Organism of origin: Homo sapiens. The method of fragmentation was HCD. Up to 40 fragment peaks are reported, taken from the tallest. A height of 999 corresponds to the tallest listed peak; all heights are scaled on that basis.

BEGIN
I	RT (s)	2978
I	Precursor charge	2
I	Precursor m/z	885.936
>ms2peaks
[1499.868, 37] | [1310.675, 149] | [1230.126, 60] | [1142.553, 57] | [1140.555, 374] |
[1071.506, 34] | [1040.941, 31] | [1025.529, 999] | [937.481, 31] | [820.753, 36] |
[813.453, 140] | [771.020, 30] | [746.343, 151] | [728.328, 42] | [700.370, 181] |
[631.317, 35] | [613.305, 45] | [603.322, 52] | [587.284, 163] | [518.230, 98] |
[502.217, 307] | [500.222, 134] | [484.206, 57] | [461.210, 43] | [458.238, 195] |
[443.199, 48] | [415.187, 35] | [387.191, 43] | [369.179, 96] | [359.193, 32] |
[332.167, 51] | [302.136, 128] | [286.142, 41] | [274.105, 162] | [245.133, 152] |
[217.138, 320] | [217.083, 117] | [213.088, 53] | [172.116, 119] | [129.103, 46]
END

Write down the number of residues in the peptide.
Length: 16 residues.

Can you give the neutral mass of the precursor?
The value is 1769.857 Da, the product of (m/z − 1.00728) and 2.

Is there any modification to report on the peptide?
Negative.

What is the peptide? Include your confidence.
  MISEGLDPDLLERPDA [99%]

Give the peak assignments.
213.088 int. DP | 217.083 int. SE | 217.138 a2 | 245.133 b2 | 274.105 int. SEG | 286.142 int. GLD | 302.136 y3 | 332.167 b3 | 387.191 int. ISEG | 415.187 int. EGLD | 443.199 b4-H2O | 458.238 y4 | 461.210 b4 | 500.222 b5-H2O | 518.230 b5 | 587.284 y5 | 603.322 a6 | 613.305 b6-H2O | 631.317 b6 | 700.370 y6 | 728.328 b7-H2O | 746.343 b7 | 813.453 y7 | 1025.529 y9 | 1071.506 b10 | 1140.555 y10 | 1310.675 y12

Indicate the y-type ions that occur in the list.
y3, y4, y5, y6, y7, y9, y10 and y12.